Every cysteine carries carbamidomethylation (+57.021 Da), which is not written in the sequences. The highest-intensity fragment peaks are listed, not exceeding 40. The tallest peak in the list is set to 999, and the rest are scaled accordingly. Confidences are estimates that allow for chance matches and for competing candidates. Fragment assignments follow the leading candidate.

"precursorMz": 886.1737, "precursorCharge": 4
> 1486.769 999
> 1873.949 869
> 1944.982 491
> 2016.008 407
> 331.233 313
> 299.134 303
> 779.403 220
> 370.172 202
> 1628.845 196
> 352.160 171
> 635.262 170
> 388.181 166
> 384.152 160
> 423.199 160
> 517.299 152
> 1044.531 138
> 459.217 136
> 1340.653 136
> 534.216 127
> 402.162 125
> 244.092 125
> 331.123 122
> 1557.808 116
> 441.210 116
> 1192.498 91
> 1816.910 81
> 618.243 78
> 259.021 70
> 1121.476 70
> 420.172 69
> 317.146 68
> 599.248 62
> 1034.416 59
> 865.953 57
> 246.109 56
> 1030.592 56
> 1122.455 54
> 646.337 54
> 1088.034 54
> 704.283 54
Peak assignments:
331.233,y3 +ALK
517.299,y5 +AD
646.337,y6 +E
1030.592,y9 +QKK
1486.769,y13
1557.808,y14 +A
779.403,y14(2+)
1628.845,y15 +A
1816.910,y17 +ST
1873.949,y18 +G
1944.982,y19 +A
2016.008,y20 +A
420.172,b5
534.216,b6 +N
635.262,b7 +T
244.092,b3-H2O
331.123,b4-H2O
402.162,b5-H2O
618.243,b7-NH3
704.283,b8-H2O
1121.476,b13-H2O
1122.455,b13-NH3
1192.498,b14-H2O
246.109,int SSA
317.146,int TGAS
Sequences that fit:
1. SSSSANTSTTGASASASAAAGSTAAPTEEQKKEADALK [0.90]
Formula: C141H237N43O63
Calculated monoisotopic mass: 3540.6663 Da
Observed mass: 3540.666 Da
Stretches of unproven order: S1-A5, S8-A18, S22-T23, P26-E29, Q30-K32, A34-D35, A36-K38

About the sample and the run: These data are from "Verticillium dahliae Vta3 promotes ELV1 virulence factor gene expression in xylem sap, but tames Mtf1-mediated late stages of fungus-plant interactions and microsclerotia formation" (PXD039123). Sampled organism(s): Verticillium dahliae JR2. Recorded for this sample: strain: JR2; material: mycelium; medium: potato dextrose medium; time: 5 days growth; extract: GFP-Trap pull-down eluate. The sample was digested using trypsin. Note that the instrument was Q Exactive HF. The peak lists were processed by MaxQuant, which moves fragments of known charge to their 1+ m/z.